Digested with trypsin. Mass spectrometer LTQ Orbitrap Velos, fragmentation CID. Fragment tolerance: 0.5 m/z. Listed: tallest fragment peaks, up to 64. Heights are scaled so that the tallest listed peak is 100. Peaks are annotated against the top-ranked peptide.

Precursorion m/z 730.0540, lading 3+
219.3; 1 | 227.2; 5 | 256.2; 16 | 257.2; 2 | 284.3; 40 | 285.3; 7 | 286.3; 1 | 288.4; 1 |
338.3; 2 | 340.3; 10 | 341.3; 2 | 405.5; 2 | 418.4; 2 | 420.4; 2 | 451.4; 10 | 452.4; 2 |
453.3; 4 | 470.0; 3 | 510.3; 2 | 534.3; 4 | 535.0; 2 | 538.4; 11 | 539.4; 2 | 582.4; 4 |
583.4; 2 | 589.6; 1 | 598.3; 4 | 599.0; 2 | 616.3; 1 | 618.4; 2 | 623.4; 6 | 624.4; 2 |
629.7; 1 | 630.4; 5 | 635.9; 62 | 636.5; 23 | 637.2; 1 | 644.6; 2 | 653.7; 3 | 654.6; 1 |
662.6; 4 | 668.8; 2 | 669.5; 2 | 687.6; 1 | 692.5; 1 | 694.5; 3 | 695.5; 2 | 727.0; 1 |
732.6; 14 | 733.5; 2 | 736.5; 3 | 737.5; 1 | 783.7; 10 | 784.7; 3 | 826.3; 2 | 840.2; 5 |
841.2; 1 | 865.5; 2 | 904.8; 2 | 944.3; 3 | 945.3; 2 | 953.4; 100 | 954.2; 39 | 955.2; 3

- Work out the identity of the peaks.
  - 451.4: y1
- 538.4: y2
- 694.5: y3
- 405.5: y4(2+)
- 470.0: y5(2+)
- 662.6: y8(2+)
- 783.7: y10(2+)
- 840.2: y11(2+)
- 953.4: y13(2+)
- 635.9: y13(3+)
- 284.3: b3
- 623.4: b6
- 736.5: b7
- 865.5: b8
- 256.2: a3
- 452.4: y1 13C
- 539.4: y2 13C
- 624.4: b6 13C
- 695.5: y3 13C
- 737.5: b7 13C

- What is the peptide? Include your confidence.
  * (ac)-AAVPELLEQQEEDRSK(itraq8) 99%

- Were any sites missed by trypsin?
  The count is 1, after R14.

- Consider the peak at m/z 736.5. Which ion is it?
  The peak at m/z 736.5 belongs to b7, i.e. the first 7 residues (AAVPELL), charge 1+.